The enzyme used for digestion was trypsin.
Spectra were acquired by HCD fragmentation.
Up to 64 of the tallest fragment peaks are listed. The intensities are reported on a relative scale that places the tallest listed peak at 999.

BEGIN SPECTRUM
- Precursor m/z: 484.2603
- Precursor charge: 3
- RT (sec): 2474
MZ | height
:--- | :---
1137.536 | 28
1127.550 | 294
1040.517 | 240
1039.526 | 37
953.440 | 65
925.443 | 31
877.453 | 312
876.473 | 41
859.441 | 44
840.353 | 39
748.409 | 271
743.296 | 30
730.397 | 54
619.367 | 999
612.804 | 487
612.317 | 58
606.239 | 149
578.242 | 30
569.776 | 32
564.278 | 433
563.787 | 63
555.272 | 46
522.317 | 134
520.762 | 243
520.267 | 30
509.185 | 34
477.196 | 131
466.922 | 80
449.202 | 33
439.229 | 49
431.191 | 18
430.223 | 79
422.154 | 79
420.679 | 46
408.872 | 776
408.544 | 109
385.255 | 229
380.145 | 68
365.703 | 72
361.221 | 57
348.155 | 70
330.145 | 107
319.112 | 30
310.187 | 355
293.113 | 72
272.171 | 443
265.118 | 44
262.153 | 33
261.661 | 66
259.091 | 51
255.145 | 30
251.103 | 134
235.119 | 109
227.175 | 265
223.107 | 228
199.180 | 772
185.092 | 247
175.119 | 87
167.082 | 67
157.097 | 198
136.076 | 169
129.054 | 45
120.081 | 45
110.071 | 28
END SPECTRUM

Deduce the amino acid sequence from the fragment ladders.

Precursor record: m/z 484.2603 | charge 3+ | neutral mass 1449.759 Da.

y series (read from the C-terminus; start 19.018, water plus a proton):
y1 175.119: +156.101 = R
y2 272.171: +97.052 = P
y3 385.255: +113.084 = L/I
y4 522.317: +137.062 = H
y5 619.367: +97.050 = P
y6 748.409: +129.042 = E
y7 877.453: +129.044 = a gap consistent with E
y8 1040.517: +163.064 = Y
y9 1127.550: +87.033 = S
Step from the final y ion to the whole peptide (MH+): 323.22 = unidentified residues

Combined: [323.22]SY[129.044]EPHLPR. These steps give only the mass of each gap. L stands for leucine or isoleucine, which have the same mass.

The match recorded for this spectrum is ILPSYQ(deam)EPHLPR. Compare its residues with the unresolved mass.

ILP accounts for the 323.22 gap (calc. 323.221).
Q(deam) accounts for the 129.044 gap (calc. 129.043).
Whole peptide: calculated 1449.762 Da, measured 1449.759.

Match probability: 99%
Fragment assignments: y5 619.367, y10+++ 408.872, a2 199.180, y10++ 612.804, y2 272.171, y9++ 564.278, y5++ 310.187, y7 877.453, y9 1127.550, y6 748.409, b2 227.175, PS internal 185.092, y8++ 520.762, y8 1040.517, y3 385.255, SY-CO internal 223.107, PS-CO internal 157.097, imm(Y) 136.076, PSYQ(deam)E internal 606.239, y4 522.317, SY internal 251.103, PSYQ(deam) internal 477.196, PH internal 235.119, PSY-H2O internal 330.145, y1 175.119, y7-H2O++ 430.223, YQ(deam)E internal 422.154, YQ(deam) internal 293.113, y6-H2O++ 365.703, PSY internal 348.155, SYQ(deam) internal 380.145, PS-H2O internal 167.082, y4++ 261.661, y6-H2O 730.397, Q(deam)E internal 259.091, y7++ 439.229, y9-H2O++ 555.272, y7-H2O 859.441, YQ(deam)-CO internal 265.118, SYQ(deam)E internal 509.185, y2-NH3 255.145, imm(H) 110.071